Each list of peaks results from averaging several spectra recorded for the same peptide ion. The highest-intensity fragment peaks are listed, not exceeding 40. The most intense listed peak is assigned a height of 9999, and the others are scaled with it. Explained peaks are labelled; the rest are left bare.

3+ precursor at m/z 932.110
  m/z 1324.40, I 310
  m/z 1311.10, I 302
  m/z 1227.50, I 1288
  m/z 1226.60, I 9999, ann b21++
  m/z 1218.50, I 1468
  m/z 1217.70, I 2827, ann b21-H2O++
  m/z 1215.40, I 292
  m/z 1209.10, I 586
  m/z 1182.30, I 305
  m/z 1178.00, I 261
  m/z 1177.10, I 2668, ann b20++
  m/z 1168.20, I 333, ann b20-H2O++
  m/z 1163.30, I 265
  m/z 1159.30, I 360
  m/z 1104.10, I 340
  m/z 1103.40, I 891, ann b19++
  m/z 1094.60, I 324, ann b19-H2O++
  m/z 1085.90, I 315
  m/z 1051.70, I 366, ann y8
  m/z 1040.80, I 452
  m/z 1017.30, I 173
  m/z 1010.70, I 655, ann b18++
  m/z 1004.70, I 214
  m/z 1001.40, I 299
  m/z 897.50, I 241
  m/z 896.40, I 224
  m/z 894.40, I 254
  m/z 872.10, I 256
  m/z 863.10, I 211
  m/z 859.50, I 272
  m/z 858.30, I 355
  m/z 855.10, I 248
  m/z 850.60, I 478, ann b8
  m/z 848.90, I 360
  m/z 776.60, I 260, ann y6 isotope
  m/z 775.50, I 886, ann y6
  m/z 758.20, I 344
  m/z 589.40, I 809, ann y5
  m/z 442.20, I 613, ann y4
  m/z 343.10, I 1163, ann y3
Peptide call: HLVNSSLVSAFENDTEEFWM[Oxidation]VPAR
Confidence: 0.90
Calculated mass: 2793.3068 Da
Residues whose order the peaks leave open: H1-V8, S9-E16, E17-F18, P22-R24

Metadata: The biological material was derived from Schizosaccharomyces pombe. Fragmentation | CID. Low-resolution MS/MS; allow 0.5 m/z on fragment masses.